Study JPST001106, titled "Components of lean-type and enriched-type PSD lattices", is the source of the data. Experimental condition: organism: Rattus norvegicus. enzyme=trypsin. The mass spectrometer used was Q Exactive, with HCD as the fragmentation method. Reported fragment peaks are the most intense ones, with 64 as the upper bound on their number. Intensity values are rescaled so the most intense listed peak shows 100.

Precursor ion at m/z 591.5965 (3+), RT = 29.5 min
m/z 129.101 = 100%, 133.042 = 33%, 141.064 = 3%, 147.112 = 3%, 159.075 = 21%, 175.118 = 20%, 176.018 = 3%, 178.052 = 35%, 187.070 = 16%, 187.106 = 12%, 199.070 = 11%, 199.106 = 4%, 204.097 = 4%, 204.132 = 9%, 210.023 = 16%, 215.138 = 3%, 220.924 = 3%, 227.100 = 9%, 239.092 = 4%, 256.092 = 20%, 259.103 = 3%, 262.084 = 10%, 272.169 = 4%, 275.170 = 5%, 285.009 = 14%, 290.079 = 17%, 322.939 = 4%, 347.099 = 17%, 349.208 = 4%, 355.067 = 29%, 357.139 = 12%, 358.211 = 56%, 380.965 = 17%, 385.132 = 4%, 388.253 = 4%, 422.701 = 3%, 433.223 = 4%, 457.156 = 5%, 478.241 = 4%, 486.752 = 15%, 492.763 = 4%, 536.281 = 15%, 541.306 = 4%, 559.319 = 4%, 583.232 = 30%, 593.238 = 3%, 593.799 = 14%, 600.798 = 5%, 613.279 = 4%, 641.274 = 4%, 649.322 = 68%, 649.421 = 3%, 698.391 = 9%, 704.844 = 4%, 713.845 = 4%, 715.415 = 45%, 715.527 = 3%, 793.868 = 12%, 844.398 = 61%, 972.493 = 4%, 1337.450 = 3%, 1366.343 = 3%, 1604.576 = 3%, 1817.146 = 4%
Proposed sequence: DAC[Carbamidomethyl]EPESGPDPSTVRR [confident]
Molecular formula: C70H113N23O29S
Theoretical neutral mass: 1771.7795 Da
Precursor mass error: -6.7 ppm
Bonds covered: 8 of 15
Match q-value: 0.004
Observed mass: 1771.768 Da
Order not shown by the fragments: D1-A2, G8-D10, P11-R15
Peaks accounted for:
- 133.042: imm. C(cam)
- 159.075: a2
- 175.118: y1
- 187.070: b2
- 347.099: b3
- 349.208: y6-18^2+
- 357.139: int. SGPD
- 358.211: y6^2+
- 492.763: y9^2+
- 536.281: y10^2+
- 541.306: int. PSTVR
- 583.232: int. PESGPD
- 600.798: y11^2+
- 649.322: y12^2+
- 698.391: y6-17
- 704.844: y13-18^2+
- 713.845: y13^2+
- 715.415: y6
- 793.868: y14^2+